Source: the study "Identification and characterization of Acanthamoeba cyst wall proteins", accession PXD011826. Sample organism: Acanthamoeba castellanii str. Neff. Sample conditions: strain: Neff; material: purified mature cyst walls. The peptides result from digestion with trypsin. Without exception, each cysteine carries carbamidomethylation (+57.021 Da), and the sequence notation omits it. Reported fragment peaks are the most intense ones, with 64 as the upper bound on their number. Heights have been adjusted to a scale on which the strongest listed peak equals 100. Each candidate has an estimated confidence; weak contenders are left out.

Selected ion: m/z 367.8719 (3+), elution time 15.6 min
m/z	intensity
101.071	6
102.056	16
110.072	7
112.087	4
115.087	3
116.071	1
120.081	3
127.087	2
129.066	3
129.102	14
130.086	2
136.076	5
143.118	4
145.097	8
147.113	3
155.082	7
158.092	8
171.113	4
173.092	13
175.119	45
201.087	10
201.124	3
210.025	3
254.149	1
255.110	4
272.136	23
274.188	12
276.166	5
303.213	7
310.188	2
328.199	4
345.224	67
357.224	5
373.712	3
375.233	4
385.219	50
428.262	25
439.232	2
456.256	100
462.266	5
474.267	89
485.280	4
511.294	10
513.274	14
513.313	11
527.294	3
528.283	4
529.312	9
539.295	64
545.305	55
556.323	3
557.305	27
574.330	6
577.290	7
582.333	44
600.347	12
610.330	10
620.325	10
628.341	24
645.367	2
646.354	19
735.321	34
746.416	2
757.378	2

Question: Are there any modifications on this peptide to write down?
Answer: None.

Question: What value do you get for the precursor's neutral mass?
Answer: 1100.594 Da, found by subtracting 1.00728 from the m/z and multiplying the difference by 3.

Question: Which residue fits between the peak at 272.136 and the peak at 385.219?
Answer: The peaks are 113.083 apart, matching leucine or isoleucine (L/I) with residue mass 113.084.

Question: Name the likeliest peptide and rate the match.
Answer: {"RDLATAEAVR": "firm"}

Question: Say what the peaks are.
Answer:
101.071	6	?
102.056	16	imm E
110.072	7	?
112.087	4	imm R-17
115.087	3	?
116.071	1	?
120.081	3	?
127.087	2	?
129.066	3	?
129.102	14	?
130.086	2	?
136.076	5	?
143.118	4	internal AV-28
145.097	8	internal AT-28
147.113	3	?
155.082	7	internal AT-18
158.092	8	y1-17
171.113	4	internal AV
173.092	13	internal AT
175.119	45	y1
201.087	10	internal AE
201.124	3	?
210.025	3	?
254.149	1	?
255.110	4	b2-17
272.136	23	b2
274.188	12	y2
276.166	5	?
303.213	7	?
310.188	2	?
328.199	4	y3-17
345.224	67	y3
357.224	5	a3
373.712	3	?
375.233	4	?
385.219	50	b3
428.262	25	a4
439.232	2	b4-17
456.256	100	b4
462.266	5	?
474.267	89	y4
485.280	4	?
511.294	10	?
513.274	14	?
513.313	11	?
527.294	3	y5-18
528.283	4	y5-17
529.312	9	a5
539.295	64	b5-18
545.305	55	y5
556.323	3	?
557.305	27	b5
574.330	6	?
577.290	7	?
582.333	44	?
600.347	12	a6
610.330	10	b6-18
620.325	10	?
628.341	24	b6
645.367	2	?
646.354	19	y6
735.321	34	?
746.416	2	?
757.378	2	b7

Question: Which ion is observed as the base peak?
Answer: m/z 456.256 = b4; the first 4 residues (RDLA), charge 1+.

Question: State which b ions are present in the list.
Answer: b2, b3, b4, b5, b6 and b7.

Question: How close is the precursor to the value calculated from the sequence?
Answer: The theoretical m/z is 367.8719, which gives an error of 0.0 ppm.